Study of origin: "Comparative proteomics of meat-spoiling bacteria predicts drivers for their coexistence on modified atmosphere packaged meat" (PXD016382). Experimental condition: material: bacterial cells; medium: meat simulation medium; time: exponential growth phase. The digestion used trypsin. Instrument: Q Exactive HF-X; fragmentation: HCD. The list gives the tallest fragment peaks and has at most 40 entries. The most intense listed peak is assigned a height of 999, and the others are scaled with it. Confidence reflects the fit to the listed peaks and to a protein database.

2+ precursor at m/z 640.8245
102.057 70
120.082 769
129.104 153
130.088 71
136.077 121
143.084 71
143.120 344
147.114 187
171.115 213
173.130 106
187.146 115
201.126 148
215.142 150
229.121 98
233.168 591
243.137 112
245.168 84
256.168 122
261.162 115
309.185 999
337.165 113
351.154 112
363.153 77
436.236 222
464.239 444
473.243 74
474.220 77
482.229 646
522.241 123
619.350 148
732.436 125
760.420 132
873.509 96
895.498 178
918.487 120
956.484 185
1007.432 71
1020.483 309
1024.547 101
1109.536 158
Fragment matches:
y1	147.114
y3	473.243
y7^2+	482.229
y8	1020.483
b2	261.162
y1-H2O	129.104
y1-NH3	130.088
y8-CH4SO	956.484
a2	233.168
immonium E	102.057
immonium F	120.082
immonium Y	136.077
Candidate: FLGTM(ox)IEYYK
Posterior probability: 90%
Other candidates: n/a
Elemental formula: C61H89N11O17S; Mass error: +14.5 ppm; Explained intensity: 40%; Backbone bonds with an ion: 4 of 9; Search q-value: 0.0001; Stretches of unproven order: F1-L2, T4-E7